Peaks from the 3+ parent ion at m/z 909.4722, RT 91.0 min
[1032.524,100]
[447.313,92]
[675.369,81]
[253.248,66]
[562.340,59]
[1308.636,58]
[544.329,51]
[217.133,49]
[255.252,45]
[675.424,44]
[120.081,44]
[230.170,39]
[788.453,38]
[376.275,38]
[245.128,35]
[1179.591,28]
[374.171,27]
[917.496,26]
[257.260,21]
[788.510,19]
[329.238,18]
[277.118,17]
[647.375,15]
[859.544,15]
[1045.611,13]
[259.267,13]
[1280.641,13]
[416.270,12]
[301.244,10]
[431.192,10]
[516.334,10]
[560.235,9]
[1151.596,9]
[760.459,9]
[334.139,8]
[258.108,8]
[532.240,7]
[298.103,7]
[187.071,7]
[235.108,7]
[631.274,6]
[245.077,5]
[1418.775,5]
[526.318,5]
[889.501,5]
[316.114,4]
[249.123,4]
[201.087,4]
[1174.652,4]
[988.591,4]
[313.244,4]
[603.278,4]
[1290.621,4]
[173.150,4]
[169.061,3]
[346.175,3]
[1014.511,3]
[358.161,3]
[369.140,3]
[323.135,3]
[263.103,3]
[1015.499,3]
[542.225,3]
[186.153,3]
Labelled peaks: 376.275 is y1 | 447.313 is y2 | 562.340 is y3 | 675.424 is y4 | 788.510 is y5 | 859.544 is y6 | 988.591 is y7 | 1045.611 is y8 | 1174.652 is y9 | 1418.775 is y11 | 329.238 is b1 | 416.270 is b2 | 544.329 is b3 | 675.369 is b4 | 788.453 is b5 | 917.496 is b6 | 1032.524 is b7 | 1179.591 is b8 | 1308.636 is b9 | 526.318 is b3-18 | 1014.511 is b7-18 | 1015.499 is b7-17 | 1290.621 is b9-18 | 301.244 is a1 | 516.334 is a3 | 647.375 is a4 | 760.459 is a5 | 889.501 is a6 | 1151.596 is a8 | 1280.641 is a9 | 169.061 is internal-EG-18 | 187.071 is internal-EG | 201.087 is internal-EA | 217.133 is internal-PF-28 | 235.108 is internal-DF-28 | 245.077 is internal-ED | 245.128 is internal-PF | 249.123 is internal-FE-28 | 258.108 is internal-GEA | 263.103 is internal-DF | 277.118 is internal-FE | 298.103 is internal-EGE-18 | 316.114 is internal-EGE | 334.139 is internal-FEG | 358.161 is internal-IED | 374.171 is internal-FEP | 431.192 is internal-PFEG | 560.235 is internal-PFEGE | 631.274 is internal-PFEGEA | 120.081 is F immonium | 230.170 is tag ion
Peptide matches:
1. (tmt)-VSQMIEDFEPFEGEALLDAK(tmt)	confident
Precursor mass error: +0.8 ppm; Matched intensity: 86%; Bond coverage: 18 of 19; Order not shown by the fragments: P10-F11

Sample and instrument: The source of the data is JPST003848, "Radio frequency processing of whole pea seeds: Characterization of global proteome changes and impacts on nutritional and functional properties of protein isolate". Material from Lathyrus oleraceus subsp. oleraceus was analysed. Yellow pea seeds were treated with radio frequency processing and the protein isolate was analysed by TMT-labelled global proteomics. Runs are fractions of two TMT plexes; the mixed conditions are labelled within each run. Conditions of this sample: material: seed protein isolate. The digest was prepared with trypsin. The experiment used Q Exactive as its mass spectrometer.